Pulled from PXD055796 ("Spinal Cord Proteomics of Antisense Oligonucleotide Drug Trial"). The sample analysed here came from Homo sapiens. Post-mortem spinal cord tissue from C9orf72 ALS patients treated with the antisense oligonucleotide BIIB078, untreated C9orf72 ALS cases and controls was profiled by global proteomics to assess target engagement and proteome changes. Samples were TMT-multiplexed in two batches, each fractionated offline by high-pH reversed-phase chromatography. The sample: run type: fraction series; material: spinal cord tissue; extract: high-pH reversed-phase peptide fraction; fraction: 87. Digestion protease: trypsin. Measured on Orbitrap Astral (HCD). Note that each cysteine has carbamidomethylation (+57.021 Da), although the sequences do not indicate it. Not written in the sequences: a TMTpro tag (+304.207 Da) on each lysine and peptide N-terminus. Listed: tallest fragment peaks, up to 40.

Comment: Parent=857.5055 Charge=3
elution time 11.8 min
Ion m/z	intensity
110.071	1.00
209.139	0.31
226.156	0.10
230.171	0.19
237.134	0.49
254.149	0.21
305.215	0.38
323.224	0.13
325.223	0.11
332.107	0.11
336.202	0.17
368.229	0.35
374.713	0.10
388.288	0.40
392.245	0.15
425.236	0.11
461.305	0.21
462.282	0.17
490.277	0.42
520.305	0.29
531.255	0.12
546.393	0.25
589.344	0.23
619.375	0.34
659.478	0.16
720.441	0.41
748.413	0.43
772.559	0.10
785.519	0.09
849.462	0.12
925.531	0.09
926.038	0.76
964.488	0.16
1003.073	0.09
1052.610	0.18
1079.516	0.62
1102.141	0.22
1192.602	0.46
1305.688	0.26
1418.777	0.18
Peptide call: SQVETDDLILKPGVVHVI 99%
PTMs: only the fixed ones; Error: -1.2 ppm; Bond coverage: 14 of 17; Taxon: Homo sapiens; Precursor neutral mass: 2569.495 Da
Identified fragments:
ion	m/z
imm H	110.071
int VH-CO	209.139
int VH	237.134
int PGV	254.149
tag ion	305.215
int TDD	332.107
int VVH	336.202
y3	368.229
b1	392.245
int PGVVH	490.277
b2	520.305
int LK	546.393
int PGVVHV	589.344
b3	619.375
int ILK	659.478
y7	720.441
b4	748.413
int LILK	772.559
b5	849.462
b11^2	926.038
b6	964.488
b13^2	1003.073
b14^2	1052.610
b7	1079.516
b15^2	1102.141
b8	1192.602
b9	1305.688
b10	1418.777